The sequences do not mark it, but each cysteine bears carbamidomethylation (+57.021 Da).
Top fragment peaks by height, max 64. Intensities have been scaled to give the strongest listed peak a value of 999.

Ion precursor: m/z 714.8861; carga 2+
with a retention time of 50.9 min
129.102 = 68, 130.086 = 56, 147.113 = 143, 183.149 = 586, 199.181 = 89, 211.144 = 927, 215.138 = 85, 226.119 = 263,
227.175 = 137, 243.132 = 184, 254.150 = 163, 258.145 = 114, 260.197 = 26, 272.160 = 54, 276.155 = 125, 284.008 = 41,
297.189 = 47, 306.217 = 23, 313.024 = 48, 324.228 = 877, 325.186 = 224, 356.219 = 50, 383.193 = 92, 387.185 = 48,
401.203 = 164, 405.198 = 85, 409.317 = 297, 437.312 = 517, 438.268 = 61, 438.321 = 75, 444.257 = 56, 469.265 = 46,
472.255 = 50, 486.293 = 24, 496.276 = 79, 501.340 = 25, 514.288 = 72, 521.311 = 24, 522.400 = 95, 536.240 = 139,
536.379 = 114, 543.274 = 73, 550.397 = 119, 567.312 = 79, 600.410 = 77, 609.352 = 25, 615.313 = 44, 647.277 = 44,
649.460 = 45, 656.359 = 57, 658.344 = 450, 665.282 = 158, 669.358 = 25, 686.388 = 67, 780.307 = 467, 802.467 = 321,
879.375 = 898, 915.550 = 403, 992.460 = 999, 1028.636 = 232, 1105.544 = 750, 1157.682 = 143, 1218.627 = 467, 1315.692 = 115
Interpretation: LPLLLVDEMEEK
Posterior probability: 0.99
Elemental formula: C64H109N13O21S; Theoretical neutral mass: 1427.7582 Da; Precursor mass error: -0.4 ppm; Matched intensity: 72%; Species: Homo sapiens; Order not shown by the fragments: none
Annotation: y1-H2O = 129.102; y1-NH3 = 130.086; y1 = 147.113; a2 = 183.149; internal LL-CO = 199.181; b2 = 211.144; internal LL = 227.175; y2-H2O = 258.145; y2 = 276.155; b3-H2O = 306.217; b3 = 324.228; y3-H2O = 387.185; y3 = 405.198; a4 = 409.317; b4 = 437.312; a5 = 522.400; y4 = 536.240; internal PLLLV = 536.379; b5 = 550.397; y5-H2O = 647.277; b6 = 649.460; y11²⁺ = 658.344; y5 = 665.282; y6 = 780.307; y7 = 879.375; y8 = 992.460; y9 = 1105.544; y10 = 1218.627; y11 = 1315.692

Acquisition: The sample originates from Homo sapiens. Fragmentation used: HCD.